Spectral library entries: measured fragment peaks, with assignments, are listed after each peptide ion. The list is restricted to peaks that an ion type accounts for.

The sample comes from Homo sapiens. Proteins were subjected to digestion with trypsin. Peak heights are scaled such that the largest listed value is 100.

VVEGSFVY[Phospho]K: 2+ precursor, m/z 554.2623
  229.116;5 "int(VE)"
  328.184;2 "b3"
  390.141;9 "y2"
  454.222;5 "b5-H2O"
  489.209;9 "y3"
  504.723;4 "y8++"
  636.275;3 "y4"
  723.315;5 "y5"
  780.331;27 "y6"
  891.368;21 "y7-H2O"
  909.377;100 "y7"
  1008.443;12 "y8"
Reliability: almost certain, 99%

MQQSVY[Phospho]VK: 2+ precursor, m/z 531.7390
  243.077;9 "b2-NH3"
  246.183;5 "y2"
  430.135;5 "int(SVY[Phospho])"
  457.214;22 "y7-H2O++"
  489.206;18 "y3"
  588.278;5 "y4"
  675.311;100 "y5"
  785.364;52 "y6-H2O"
  786.341;97 "y6-NH3"
  803.374;51 "y6"
  913.415;7 "y7-H2O"
  914.405;33 "y7-NH3"
  916.381;5 "b7"
Reliability: almost certain, 99%